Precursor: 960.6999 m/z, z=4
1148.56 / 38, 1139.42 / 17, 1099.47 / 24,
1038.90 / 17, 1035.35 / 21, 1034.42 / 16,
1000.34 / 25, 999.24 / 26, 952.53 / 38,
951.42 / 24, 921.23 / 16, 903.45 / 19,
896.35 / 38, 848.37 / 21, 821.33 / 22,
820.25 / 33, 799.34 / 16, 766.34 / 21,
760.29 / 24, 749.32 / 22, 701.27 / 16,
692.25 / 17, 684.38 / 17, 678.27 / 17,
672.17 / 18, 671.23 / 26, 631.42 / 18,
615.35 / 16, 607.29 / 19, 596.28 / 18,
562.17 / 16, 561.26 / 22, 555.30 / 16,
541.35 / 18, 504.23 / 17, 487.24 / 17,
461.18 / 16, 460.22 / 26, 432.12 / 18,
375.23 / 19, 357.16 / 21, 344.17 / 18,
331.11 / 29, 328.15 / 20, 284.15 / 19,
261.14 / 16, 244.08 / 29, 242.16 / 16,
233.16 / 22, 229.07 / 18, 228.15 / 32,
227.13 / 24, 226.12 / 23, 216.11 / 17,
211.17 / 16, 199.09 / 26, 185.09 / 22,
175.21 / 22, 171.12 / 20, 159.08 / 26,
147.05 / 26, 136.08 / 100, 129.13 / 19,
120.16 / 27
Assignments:
147.05: y1
671.23: y5
799.34: y6
999.24: y8
631.42: y10^2
1099.47: y17^2
228.15: b2
357.16: b3
678.27: b6
749.32: b7
375.23: b7^2
951.42: b9
1034.42: b10-H2O
820.25: y19^3 or b8
120.16: immonium F
136.08: immonium Y
159.08: immonium W
First choice: INELAHAAMTSQDYPTFNFLQWYVAEQHEEEK (confidence 90%)
Mods: none; Formula: C173H247N43O55S; Backbone bonds with an ion: 11 of 31; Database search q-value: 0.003; Order not fixed by the main ion series: I1-N2, L4-H6, A8-M9, T10-P15, T16-W22, Y23-V24, A25-E26, H28-E31

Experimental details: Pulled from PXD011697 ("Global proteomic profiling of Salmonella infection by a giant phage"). Source organism: Salmonella phage SPN3US. Conditions of this sample: material: cells; medium: M9CA medium with glucose. The enzyme used for digestion was trypsin. What were the spectra measured on? Orbitrap Fusion Lumos. Fragment tolerance: 0.5 m/z.